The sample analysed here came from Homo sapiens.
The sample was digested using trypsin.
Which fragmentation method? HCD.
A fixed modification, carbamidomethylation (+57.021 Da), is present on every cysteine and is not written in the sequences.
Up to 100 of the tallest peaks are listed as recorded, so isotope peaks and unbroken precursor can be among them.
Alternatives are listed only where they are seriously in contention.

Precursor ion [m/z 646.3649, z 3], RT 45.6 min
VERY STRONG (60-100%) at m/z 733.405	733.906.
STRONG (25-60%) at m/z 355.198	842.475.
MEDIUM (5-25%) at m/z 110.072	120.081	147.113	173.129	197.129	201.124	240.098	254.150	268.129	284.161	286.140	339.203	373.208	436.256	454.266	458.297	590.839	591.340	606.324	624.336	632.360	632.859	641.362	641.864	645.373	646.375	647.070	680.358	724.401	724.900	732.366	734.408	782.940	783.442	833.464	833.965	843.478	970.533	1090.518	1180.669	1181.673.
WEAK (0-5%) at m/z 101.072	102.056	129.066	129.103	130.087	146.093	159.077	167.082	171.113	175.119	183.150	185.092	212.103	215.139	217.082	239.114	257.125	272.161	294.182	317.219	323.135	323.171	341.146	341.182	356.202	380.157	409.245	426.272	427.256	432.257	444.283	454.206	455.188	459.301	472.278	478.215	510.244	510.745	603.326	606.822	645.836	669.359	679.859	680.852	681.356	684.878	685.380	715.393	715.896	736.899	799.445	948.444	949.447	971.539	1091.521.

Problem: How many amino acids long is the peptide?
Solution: Residues: 18.

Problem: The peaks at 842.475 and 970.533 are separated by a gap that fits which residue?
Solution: Observed 128.058, residue mass 128.059, matched to glutamine (Q).

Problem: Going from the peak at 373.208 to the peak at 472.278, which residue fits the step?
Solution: Observed 99.070, residue mass 99.068, matched to valine (V).

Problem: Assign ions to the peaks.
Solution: y1 +K at 147.11; y3 +ER at 432.26; y7 at 842.48; y8 +Q at 970.53; y10 +PI at 1180.67; y10²⁺ at 590.84; y11²⁺ +T at 641.36; y12²⁺ +S at 684.88; y13²⁺ +P at 733.41; y14²⁺ +V at 782.94; y15²⁺ +T at 833.46; b2 +AS at 159.08; b3 +I at 272.16; b4 +T at 373.21; b5 +V at 472.28; y1-H2O at 129.10; y1-NH3 at 130.09; y11-H2O²⁺ at 632.36; y13-H2O²⁺ at 724.40; b3-H2O at 254.15; b4-H2O at 355.20; b5-H2O at 454.27; a5 at 444.28; int. PS-H2O at 167.08; int. SI-CO at 173.13; int. PS at 185.09; int. VP at 197.13; int. SI at 201.12; int. IT at 215.14; int. PST-H2O at 268.13; int. VPS at 284.16; int. PST at 286.14; int. PIQ at 339.20; int. PIQP at 436.26; int. PSTPIQ at 624.34; immonium Q at 101.07; immonium E at 102.06; b4-H2O 13C at 356.20; y10²⁺ 13C at 591.34; y11-H2O²⁺ 13C at 632.86; y11²⁺ 13C at 641.86; y12²⁺ 13C at 685.38; y13-H2O²⁺ 13C at 724.90; y13²⁺ 13C at 733.91; y13²⁺ 13C2 at 734.41; y14²⁺ 13C at 783.44; y15²⁺ 13C at 833.97; y7 13C at 843.48; y8 13C at 971.54; y10 13C at 1181.67

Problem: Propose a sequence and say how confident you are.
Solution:
#1 ASITVPSTPIQPIAEERK - almost certain

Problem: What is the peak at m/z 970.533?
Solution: Ion: y8. m/z: 970.533. Corresponds to the last 8 residues (QPIAEERK), charge 1+.